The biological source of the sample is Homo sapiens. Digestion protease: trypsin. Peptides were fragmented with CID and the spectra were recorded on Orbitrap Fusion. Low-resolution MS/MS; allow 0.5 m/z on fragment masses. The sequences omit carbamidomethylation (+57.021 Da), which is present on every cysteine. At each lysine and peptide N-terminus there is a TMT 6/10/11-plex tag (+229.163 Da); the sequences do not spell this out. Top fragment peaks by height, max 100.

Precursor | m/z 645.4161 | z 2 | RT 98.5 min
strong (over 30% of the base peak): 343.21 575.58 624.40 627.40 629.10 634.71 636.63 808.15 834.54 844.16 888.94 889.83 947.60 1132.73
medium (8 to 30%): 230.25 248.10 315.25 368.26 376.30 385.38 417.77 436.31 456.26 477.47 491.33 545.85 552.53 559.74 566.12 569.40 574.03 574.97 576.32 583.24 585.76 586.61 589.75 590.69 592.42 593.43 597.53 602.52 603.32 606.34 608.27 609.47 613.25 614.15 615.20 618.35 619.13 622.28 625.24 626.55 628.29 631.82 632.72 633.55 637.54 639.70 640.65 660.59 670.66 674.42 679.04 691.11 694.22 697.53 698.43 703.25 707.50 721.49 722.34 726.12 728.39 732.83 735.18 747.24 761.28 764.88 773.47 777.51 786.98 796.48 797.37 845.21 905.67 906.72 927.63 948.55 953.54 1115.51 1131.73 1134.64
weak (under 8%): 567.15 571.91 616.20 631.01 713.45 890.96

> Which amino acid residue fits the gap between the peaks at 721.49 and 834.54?
The gap is 113.05, which matches leucine or isoleucine (L/I), residue mass 113.08.

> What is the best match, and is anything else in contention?
LLLQHAPLR
How sure: very strong

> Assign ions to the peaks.
m/z 636.63: precursor-H2O^2
m/z 834.54: y7
m/z 343.21: b1
m/z 947.60: y8
m/z 905.67: b6
m/z 456.26: y4 or b2
m/z 721.49: y6
m/z 697.53: b4
m/z 569.40: b3
m/z 368.26: y3-NH3
m/z 948.55: y8 M+1
m/z 722.34: y6 M+1
m/z 385.38: y3
m/z 906.72: b6 M+1
m/z 315.25: a1
m/z 698.43: b4 M+1

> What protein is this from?
Testis-expressed protein 10 (TEX10, Q9NXF1), residues 866 to 874.

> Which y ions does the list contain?
y3, y6, y7 and y8.

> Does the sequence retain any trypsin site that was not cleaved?
No site was missed.

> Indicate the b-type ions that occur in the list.
b1, b3, b4 and b6.